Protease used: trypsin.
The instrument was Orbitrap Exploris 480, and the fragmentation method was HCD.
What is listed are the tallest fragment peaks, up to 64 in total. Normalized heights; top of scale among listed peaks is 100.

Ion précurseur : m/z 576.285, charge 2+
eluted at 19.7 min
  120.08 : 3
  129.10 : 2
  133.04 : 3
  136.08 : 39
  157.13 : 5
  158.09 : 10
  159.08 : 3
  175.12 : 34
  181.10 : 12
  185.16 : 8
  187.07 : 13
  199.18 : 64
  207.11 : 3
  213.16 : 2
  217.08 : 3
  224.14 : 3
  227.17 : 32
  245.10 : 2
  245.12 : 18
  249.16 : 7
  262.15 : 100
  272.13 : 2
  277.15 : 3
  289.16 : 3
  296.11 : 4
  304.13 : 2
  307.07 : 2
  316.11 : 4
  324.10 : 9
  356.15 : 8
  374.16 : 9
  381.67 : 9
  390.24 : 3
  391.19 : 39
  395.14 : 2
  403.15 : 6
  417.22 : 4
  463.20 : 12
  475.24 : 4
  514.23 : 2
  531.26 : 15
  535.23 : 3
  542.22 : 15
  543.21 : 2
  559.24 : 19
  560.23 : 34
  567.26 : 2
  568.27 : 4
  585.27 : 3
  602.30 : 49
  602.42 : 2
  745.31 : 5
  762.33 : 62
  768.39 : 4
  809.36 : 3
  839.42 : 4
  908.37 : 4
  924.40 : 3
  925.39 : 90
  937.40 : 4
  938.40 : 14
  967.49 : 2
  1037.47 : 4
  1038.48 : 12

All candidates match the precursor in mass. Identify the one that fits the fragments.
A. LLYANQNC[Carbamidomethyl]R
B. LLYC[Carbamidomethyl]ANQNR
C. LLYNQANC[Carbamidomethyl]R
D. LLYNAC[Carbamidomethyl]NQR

B, that is, LLYC[Carbamidomethyl]ANQNR. For the b and y ions, the match counts are 8 for A, 12 for B, 8 for C and 9 for D.

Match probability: 99%
Peak annotations: 133.04 immonium C(cam), 136.08 immonium Y, 158.09 y1-NH3, 175.12 y1, 199.18 a2, 227.17 b2, 249.16 internal-LY-CO, 272.13 y2-NH3, 277.15 internal-LY, 289.16 y2, 296.11 internal-YC[Carbamidomethyl]-CO, 324.10 internal-YC[Carbamidomethyl], 381.67 y6 2+, 390.24 b3, 395.14 internal-YC[Carbamidomethyl]A, 417.22 y3, 463.20 y7 2+, 514.23 y4-NH3, 531.26 y4, 585.27 y5-NH3, 602.30 y5, 745.31 y6-NH3, 762.33 y6, 908.37 y7-NH3, 925.39 y7, 1038.48 y8